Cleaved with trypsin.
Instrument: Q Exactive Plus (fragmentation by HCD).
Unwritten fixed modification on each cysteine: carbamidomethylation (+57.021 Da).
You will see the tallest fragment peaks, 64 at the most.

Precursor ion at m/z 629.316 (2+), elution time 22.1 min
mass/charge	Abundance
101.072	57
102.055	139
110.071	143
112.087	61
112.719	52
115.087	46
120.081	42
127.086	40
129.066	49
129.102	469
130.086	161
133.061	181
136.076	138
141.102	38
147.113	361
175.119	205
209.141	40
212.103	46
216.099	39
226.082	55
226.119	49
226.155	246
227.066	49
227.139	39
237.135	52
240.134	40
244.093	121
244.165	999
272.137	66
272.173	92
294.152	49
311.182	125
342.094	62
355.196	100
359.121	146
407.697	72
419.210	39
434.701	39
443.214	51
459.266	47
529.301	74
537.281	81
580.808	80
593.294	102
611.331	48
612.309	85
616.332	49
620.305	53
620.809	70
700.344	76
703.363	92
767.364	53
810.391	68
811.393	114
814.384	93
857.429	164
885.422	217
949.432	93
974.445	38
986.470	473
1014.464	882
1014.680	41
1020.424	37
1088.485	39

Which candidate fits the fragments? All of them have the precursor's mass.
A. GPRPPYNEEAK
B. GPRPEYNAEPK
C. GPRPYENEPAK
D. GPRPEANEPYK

The answer is B. Matches among the b and y ions: 2 for A, 10 for B, 5 for C and 3 for D.

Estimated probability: 99%
Interpreted peaks:
- imm(E), 102.055
- imm(R-NH3), 112.087
- a2, 127.086
- y1-H2O, 129.102
- y1-NH3, 130.086
- imm(Y), 136.076
- y1, 147.113
- y2-H2O, 226.155
- y2-NH3, 227.139
- y2, 244.165
- b3-NH3, 294.152
- b3, 311.182
- y3-H2O, 355.196
- b7^2, 407.697
- b8-NH3^2, 434.701
- b8^2, 443.214
- b5, 537.281
- precursor-H2O^2, 620.305
- precursor-H2O^2 iso1, 620.809
- b6, 700.344
- b7, 814.384
- a8, 857.429
- b8, 885.422
- a9, 986.470
- b9, 1014.464